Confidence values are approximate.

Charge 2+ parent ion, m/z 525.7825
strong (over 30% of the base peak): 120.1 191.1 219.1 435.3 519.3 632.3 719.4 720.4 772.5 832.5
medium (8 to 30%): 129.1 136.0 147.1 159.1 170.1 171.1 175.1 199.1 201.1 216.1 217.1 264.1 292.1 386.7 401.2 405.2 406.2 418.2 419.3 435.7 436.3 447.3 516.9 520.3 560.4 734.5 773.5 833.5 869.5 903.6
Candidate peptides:
1) FAISITGADR | 99%
Modified residues: none; Formula: C46H75N13O15; Cleavages seen: 7 of 9; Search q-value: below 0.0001; Organism: Nitrosopumilus maritimus; Measured neutral mass: 1049.550 Da; Residues the ladder does not order: G7-D9
Peak assignments:
175.1 y1
418.2 y4
519.3 y5
632.3 y6
719.4 y7
832.5 y8
903.6 y9
219.1 b2
419.3 b4
201.1 b2-H2O
191.1 a2
401.2 b4-H2O or y4-NH3
516.9 prec-H2O²⁺
520.3 y5 iso1
720.4 y7 iso1
833.5 y8 iso1

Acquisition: Derived from Nitrosopumilus maritimus SCM1. Protein cleavage by trypsin. The mass spectrometer was Orbitrap Fusion. Fragments were measured at unit resolution, so match them within 0.5 m/z.